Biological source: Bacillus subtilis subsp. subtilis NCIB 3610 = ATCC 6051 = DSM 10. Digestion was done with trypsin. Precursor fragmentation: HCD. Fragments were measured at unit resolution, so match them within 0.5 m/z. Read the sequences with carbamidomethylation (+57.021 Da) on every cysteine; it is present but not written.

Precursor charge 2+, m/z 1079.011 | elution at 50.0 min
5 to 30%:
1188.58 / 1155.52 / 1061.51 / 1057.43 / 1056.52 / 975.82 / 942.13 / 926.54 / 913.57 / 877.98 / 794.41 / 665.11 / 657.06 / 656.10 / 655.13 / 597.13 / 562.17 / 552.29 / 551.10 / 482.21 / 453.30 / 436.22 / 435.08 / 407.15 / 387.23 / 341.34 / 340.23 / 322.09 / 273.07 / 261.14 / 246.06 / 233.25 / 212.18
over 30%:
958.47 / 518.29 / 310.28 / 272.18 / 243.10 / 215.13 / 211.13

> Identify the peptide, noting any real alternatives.
EIPIVGDDYVDM[Oxidation]EFGSGAVK 0.99

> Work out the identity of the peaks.
215.13  a2
243.10  b2
518.29  y6
340.23  b3
246.06  y2
794.41  y8
1056.52  y10
436.22  b4-NH3
1155.52  y11
552.29  b5
453.30  b4
1188.58  a11
322.09  b3-H2O
1057.43  y10 iso1

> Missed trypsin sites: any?
The peptide contains none.

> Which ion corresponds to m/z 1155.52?
m/z 1155.52 corresponds to y11, i.e. the last 11 residues (VDMEFGSGAVK), charge 1+.